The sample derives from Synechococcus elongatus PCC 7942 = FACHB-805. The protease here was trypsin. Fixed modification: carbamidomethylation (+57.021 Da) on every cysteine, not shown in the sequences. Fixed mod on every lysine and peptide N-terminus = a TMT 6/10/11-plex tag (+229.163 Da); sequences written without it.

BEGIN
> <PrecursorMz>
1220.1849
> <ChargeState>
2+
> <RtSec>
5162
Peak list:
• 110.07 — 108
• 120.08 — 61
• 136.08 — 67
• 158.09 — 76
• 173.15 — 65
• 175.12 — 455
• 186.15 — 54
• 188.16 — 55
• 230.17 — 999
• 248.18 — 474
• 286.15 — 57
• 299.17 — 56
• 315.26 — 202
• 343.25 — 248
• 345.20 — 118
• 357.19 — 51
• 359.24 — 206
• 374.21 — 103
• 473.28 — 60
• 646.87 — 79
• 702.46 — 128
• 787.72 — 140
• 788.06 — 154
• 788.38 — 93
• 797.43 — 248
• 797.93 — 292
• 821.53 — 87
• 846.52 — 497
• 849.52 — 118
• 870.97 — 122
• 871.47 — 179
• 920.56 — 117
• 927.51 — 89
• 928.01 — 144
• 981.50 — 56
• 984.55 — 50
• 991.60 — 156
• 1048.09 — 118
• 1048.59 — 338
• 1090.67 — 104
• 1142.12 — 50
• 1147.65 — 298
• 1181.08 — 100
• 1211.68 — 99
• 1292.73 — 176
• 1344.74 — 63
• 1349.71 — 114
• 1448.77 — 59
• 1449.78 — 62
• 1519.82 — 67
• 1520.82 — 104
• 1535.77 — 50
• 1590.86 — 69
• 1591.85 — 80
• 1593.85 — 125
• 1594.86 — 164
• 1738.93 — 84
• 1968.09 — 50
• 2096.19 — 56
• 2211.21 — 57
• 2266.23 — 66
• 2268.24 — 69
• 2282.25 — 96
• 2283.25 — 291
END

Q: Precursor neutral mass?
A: Multiplying (m/z − 1.00728) by 2 gives a neutral mass of 2438.355 Da.

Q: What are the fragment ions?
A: 175.12 y1 +R, 374.21 y3 +AQ, 473.28 y4 +V, 846.52 y7 +FLL, 1147.65 y10 +VSD, 1349.71 y12 +SD, 1448.77 y13 +V, 1519.82 y14 +A, 1590.86 y15 +A, 1048.09 y17++ +KF, 345.20 b1 +D, 702.46 b2 +K, 849.52 b3 +F, 920.56 b4 +A, 991.60 b5 +A, 1090.67 b6 +V, 1292.73 b8 +SD, 1593.85 b11 +VSD, 797.43 b11++, 870.97 b12++ +F, 927.51 b13++ +L, 158.09 y1-NH3, 286.15 y2-NH3, 357.19 y3-NH3, 821.53 a3, 1211.68 p-NH3++, 299.17 internal VAQ, 120.08 imm. F, 230.17 cleaved tag, 797.93 b11++ 13C, 871.47 b12++ 13C, 928.01 b13++ 13C, 1449.78 y13 13C, 1520.82 y14 13C, 1591.85 y15 13C, 1594.86 b11 13C

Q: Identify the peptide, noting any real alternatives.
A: DKFAAVSDVSDFLLVAQR 0.99

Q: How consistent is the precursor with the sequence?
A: With a calculated m/z of 1220.1860, the error comes to -0.9 ppm.

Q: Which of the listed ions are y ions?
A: y1, y3, y4, y7, y10, y12, y13, y14, y15 and y17.

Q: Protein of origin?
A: Nif11 domain-containing protein (Synpcc7942_2366, Q31KM3), residues 21 to 38.